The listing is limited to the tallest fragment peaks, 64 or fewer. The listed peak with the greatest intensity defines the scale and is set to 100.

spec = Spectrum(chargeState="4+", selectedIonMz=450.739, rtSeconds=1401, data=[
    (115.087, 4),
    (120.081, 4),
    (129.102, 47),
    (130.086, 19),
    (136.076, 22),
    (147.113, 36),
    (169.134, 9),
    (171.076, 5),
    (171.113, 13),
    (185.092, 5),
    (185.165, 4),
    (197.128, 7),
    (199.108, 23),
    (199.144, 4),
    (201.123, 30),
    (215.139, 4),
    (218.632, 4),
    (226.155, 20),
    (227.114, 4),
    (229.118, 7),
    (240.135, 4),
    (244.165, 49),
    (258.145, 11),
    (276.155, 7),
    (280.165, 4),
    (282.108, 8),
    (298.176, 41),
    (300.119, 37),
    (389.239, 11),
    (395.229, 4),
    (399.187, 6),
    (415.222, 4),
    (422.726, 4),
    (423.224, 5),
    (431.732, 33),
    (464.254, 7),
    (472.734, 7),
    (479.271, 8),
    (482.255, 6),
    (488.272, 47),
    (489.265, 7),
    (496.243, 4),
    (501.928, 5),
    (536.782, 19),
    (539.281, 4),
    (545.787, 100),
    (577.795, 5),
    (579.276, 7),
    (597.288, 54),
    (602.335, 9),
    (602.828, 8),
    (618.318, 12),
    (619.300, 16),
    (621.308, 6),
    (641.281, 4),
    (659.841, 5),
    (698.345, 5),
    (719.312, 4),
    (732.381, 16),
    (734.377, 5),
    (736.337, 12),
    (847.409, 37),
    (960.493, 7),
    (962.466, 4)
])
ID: TPVPSDIDISRSC(+57.02)KPK (prob. 0.99)
Modified residues: carbamidomethylation on C13
Molecular formula: C76H130N22O26S
Monoisotopic mass: 1798.9247 Da
Explained intensity: 71%
From protein: C-1-tetrahydrofolate synthase, cytoplasmic (MTHFD1, P11586)
Position in protein: 314-329
Order not shown by the fragments: T1-P2, S10-K14
Identified fragments:
y9++: 545.787
b6: 597.288
y2: 244.165
y8++: 488.272
y1-H2O: 129.102
b3: 298.176
int. PSD: 300.119
y1: 147.113
y7++: 431.732
int. IS: 201.123
b2: 199.108
y2-H2O: 226.155
y1-NH3: 130.086
y9-H2O++: 536.782
a2: 171.113
int. PV-CO: 169.134
y10++: 602.335
y8-H2O++: 479.271
int. PSD-H2O: 282.108
b5-H2O: 464.254
b6-H2O: 579.276
int. PV: 197.128
int. DI: 229.118
int. VPSD: 399.187
y11++: 659.841
int. PS: 185.092
y7-H2O++: 422.726
int. PVPSD: 496.243
b4: 395.229
b3-H2O: 280.165

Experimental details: Organism of origin: Homo sapiens. Experimental condition: method: Q Exactive, LC-MS/MS. For digestion, trypsin was used. Peptide fragmentation: HCD.